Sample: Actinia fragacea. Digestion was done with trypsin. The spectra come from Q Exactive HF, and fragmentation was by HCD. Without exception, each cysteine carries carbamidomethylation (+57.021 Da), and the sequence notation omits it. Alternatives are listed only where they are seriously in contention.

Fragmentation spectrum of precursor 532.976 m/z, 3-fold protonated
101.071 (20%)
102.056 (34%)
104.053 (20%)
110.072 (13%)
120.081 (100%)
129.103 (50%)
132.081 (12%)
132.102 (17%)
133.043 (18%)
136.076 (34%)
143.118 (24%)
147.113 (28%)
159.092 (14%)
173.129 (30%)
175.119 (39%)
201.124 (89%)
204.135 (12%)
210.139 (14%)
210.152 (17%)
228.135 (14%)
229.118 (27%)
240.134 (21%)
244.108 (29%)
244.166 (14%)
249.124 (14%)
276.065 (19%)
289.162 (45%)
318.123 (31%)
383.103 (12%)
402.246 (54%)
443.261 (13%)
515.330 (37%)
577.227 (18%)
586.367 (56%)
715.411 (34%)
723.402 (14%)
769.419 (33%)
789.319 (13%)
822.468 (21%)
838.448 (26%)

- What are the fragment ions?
  102.056 -> imm(E) | 175.119 -> y1 | 228.135 -> internal-IGG | 289.162 -> y3 | 402.246 -> y4 | 443.261 -> b4 | 515.330 -> y5 | 586.367 -> y6 | 715.411 -> y7 | 769.419 -> b8

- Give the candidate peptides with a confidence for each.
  {"NSKIPTAGLEALIGGR": "almost certain"}

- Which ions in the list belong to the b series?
  b4 and b8.